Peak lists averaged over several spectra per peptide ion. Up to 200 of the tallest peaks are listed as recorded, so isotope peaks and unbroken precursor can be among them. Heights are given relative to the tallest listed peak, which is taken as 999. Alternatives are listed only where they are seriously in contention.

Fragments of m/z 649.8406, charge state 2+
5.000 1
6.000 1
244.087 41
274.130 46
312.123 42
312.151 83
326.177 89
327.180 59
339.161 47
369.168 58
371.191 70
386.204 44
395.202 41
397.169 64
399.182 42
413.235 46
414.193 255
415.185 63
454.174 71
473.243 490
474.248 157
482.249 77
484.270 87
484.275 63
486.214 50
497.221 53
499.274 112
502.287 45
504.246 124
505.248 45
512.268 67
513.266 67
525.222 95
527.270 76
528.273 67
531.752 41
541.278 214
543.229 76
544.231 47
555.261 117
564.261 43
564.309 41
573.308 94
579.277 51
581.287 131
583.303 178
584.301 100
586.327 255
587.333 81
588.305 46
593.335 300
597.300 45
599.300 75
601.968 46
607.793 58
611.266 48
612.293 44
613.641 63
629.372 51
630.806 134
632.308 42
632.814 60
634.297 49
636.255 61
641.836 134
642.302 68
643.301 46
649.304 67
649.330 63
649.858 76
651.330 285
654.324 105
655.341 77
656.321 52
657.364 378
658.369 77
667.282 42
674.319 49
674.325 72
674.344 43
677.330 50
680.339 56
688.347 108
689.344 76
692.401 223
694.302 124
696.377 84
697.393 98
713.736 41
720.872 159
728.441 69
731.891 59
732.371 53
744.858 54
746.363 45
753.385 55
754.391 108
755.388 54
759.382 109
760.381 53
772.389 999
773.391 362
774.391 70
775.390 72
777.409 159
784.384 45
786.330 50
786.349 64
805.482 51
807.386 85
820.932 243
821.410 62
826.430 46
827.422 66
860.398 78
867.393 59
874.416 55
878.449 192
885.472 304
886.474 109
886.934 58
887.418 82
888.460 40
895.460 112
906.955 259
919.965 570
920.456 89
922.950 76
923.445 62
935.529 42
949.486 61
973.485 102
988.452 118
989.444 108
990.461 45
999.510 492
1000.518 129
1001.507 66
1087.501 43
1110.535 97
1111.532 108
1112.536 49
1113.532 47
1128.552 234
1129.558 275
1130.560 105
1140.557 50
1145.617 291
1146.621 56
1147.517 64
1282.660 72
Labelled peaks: 326.177: y_3+ +GLH, 473.243: y_4+ +F, 586.327: y_5+ +I, 657.364: y_6+ +A, 772.389: y_7+ +D, 885.472: y_8+ +I, 999.510: y_9+ +N, 1128.552: y_10+ +E, 414.193: b_4+, 527.270: b_5+ +I, 642.302: b_6+ +D, 973.485: b_9+ +AIF, 1110.535: y_10-H2O+, 1111.532: y_10-NH3+, 397.169: b_4-NH3+, 386.204: a_4+, 499.274: a_5+, 413.235: IDAI internal, 474.248: y_4+ isotope, 587.333: y_5+ isotope, 643.301: b_6+ isotope, 658.369: y_6+ isotope, 773.391: y_7+ isotope, 774.391: y_7+ 2nd isotope, 886.474: y_8+ isotope, 1000.518: y_9+ isotope, 1001.507: y_9+ 2nd isotope, 1112.536: y_10-NH3+ isotope, 1113.532: y_10-NH3+ 2nd isotope, 1129.558: y_10+ isotope, 1130.560: y_10+ 2nd isotope
Best hit: AVENIDAIFGLH
Assignment confidence: 99%
Elemental formula: C59H91N15O18; Theoretical neutral mass: 1297.6667 Da; Share of listed intensity explained: 36%; Bond coverage: 8 of 11; Order taken from the database: A1-V2, G10-H12

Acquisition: The sample derives from Zea mays. Fragmentation method: CID.